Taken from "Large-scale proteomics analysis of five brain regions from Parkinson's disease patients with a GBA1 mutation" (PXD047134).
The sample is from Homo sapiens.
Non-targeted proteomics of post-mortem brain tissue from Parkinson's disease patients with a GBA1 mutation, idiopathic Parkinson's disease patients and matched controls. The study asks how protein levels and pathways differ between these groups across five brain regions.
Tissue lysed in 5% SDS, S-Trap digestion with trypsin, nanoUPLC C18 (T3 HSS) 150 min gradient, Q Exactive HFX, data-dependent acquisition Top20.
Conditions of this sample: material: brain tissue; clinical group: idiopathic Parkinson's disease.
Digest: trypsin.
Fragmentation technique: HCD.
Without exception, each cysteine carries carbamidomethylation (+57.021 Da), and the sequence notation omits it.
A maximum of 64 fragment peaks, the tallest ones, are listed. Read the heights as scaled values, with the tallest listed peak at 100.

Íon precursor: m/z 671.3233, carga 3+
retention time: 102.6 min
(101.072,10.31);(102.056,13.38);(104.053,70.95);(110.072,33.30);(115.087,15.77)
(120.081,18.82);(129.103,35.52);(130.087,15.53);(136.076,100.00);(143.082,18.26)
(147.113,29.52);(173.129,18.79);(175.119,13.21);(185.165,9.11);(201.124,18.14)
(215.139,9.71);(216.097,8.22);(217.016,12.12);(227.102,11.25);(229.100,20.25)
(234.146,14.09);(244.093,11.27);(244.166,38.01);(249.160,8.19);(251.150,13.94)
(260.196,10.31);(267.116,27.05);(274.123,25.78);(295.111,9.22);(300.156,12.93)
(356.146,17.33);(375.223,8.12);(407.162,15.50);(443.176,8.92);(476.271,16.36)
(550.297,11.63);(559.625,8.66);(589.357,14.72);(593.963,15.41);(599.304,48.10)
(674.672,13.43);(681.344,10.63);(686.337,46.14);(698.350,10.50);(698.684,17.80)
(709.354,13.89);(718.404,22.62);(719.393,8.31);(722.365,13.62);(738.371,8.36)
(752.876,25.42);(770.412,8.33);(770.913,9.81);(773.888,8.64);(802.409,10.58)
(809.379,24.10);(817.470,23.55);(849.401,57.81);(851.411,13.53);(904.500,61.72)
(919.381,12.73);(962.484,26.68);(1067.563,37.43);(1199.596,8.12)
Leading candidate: VTNEYNESLLYSPEEPK
Assignment confidence: 90%
Modifications: none; Precursor mass error: +2.9 ppm; Share of listed intensity explained: 38%; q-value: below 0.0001; Protein: NAD kinase 2, mitochondrial (NADK2, Q4G0N4); Taxon: Homo sapiens; Precursor neutral mass: 2010.948 Da
Peak assignments: 147.113 is y1+, 244.166 is y2+, 599.304 is y5+, 300.156 is y5++, 686.337 is y6+, 849.401 is y7+, 962.484 is y8+, 201.124 is b2+, 129.103 is y1-H2O+, 130.087 is y1-NH3+, 919.381 is b8-H2O+, 173.129 is a2+, 356.146 is int(PEE), 443.176 is int(SPEE), 102.056 is E immonium, 136.076 is Y immonium
Likely co-fragmented peptide: AAMYSVEITVEK (2+, m/z 670.84): 143.082 is b2+, 274.123 is b3+, 375.223 is y3+, 476.271 is y4+, 589.357 is y5+, 718.404 is y6+, 817.470 is y7+, 904.500 is y8+, 1067.563 is y9+